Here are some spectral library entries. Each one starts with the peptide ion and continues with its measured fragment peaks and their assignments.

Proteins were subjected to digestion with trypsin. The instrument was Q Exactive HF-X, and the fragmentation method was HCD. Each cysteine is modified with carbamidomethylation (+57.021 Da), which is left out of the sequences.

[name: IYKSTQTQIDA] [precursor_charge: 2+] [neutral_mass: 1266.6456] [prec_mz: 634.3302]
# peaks
    90.056,11 <y(1)>
    101.072,30 <immonium Q>
    102.056,7
    110.072,19
    119.082,7
    120.081,11
    129.103,90
    130.087,7
    131.082,7
    136.076,61 <immonium Y>
    147.113,11
    159.077,17
    170.045,14
    175.119,16
    178.054,10
    187.071,25 <y(2)-H2O>
    187.145,6
    197.129,8
    201.123,14
    202.083,16
    205.082,100 <y(2)>
    210.026,7
    212.102,12
    229.094,6
    229.119,47
    230.114,49
    242.151,8
    249.160,92 <a(2)>
    258.110,12
    277.155,41 <b(2)>
    286.141,10
    292.166,11
    294.150,8
    299.135,7
    302.282,7
    317.192,8
    318.166,19 <y(3)>
    320.173,8
    340.155,9
    343.198,11 <internal TQI>
    348.167,32
    358.175,7 <internal QTQ>
    382.196,8
    402.717,17 <b(7)-H2O²⁺>
    411.234,13
    411.724,13 <b(7)²⁺>
    418.195,7 <internal STQT>
    420.236,21
    428.215,10 <y(4)-H2O>
    445.236,7
    453.248,7
    458.231,17
    461.753,7
    466.747,9 <b(8)-H2O²⁺>
    467.246,13 <b(8)-NH3²⁺>
    475.752,13 <b(8)²⁺>
    492.283,9 <b(4)>
    508.300,9
    532.774,46
    533.268,7
    534.595,23
    534.929,15
    535.267,6
    546.258,7
    553.341,11
    561.249,12
    566.946,33
    567.279,34
    567.617,12
    570.371,11
    616.362,14
    617.335,19
    656.337,9
    657.322,9 <y(6)-H2O>
    674.349,25
    691.344,6
    717.379,14
    721.392,21 <b(6)>
    752.861,8
    787.435,13
    792.883,6
    801.391,47
    802.375,13
    804.423,11 <b(7)-H2O>
    805.413,7 <b(7)-NH3>
    822.435,14 <b(7)>
    837.412,14
    839.459,8
    841.397,7
    842.439,10
    849.915,17
    902.458,17
    914.468,6
    932.487,15 <b(8)-H2O>
    933.476,11 <b(8)-NH3>
    950.499,44 <b(8)>
    991.503,20 <y(9)>
    1063.577,7 <b(9)>
    1065.520,11
    1154.568,9 <y(10)>
Match probability: 99%